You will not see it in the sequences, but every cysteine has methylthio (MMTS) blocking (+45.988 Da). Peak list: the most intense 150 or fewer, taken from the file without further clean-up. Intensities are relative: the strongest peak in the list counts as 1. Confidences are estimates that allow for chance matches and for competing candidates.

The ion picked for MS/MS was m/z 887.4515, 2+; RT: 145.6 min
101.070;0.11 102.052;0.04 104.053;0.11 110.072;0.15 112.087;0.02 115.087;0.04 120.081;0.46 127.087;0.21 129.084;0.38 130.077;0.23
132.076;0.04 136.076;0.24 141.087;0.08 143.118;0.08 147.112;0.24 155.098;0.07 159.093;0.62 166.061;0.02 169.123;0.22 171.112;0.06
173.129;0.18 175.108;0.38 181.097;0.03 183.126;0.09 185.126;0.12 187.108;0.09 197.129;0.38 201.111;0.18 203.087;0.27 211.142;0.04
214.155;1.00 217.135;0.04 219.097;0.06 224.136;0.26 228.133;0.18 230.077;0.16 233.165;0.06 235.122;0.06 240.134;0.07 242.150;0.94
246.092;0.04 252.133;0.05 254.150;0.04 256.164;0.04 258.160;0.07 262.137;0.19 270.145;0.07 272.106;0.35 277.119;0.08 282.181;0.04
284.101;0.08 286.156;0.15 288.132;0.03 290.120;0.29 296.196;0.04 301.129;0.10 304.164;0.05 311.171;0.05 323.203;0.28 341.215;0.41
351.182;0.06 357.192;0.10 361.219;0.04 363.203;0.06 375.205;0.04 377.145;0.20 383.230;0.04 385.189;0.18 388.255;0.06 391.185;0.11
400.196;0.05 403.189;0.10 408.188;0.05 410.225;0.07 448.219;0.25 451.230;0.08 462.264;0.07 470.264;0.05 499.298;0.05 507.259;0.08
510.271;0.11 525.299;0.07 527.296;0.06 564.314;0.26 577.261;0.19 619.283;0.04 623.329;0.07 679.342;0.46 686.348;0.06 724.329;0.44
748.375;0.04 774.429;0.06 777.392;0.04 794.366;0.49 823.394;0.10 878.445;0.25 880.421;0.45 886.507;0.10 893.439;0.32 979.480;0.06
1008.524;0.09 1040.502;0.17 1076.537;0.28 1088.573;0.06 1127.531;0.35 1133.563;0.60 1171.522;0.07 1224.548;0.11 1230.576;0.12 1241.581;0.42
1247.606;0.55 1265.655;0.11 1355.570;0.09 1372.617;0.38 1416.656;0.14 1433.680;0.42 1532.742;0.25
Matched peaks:
m/z 147.112: y1
m/z 262.137: y2
m/z 448.219: y3
m/z 577.261: y4
m/z 724.329: y5
m/z 823.394: y6
m/z 880.421: y7
m/z 979.480: y8
m/z 1076.537: y9
m/z 1133.563: y10
m/z 1247.606: y11
m/z 1433.680: y12
m/z 1532.742: y13
m/z 242.150: b2
m/z 341.215: b3
m/z 527.296: b4
m/z 1230.576: y11-NH3
m/z 1416.656: y12-NH3
m/z 224.136: b2-H2O
m/z 323.203: b3-H2O
m/z 510.271: b4-NH3
m/z 623.329: b5-H2O
m/z 777.392: b7-H2O
m/z 101.070: a1
m/z 214.155: a2
m/z 499.298: a4
m/z 878.445: parent-H2O(2+)
m/z 197.129: internal-PV
m/z 254.150: internal-GPV
m/z 256.164: internal-VGV
m/z 258.160: internal-VW-CO
m/z 277.119: internal-FE
m/z 286.156: internal-VW
m/z 301.129: internal-WN
m/z 304.164: internal-GVF
m/z 311.171: internal-GPVG
m/z 400.196: internal-VWN
m/z 120.081: F immonium
m/z 159.093: W immonium
Candidate sequences:
* QIVWNGPVGVFEWDK 99%
Precursor error: -0.1 ppm
Backbone bonds with an ion: 13 of 14
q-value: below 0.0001
Neutral mass: 1772.888 Da
Order taken from the database: Q1-I2

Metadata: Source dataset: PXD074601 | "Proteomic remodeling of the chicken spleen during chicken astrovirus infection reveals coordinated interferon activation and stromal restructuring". The biological material was derived from Gallus gallus. The digest was prepared with trypsin. Measured on Q Exactive.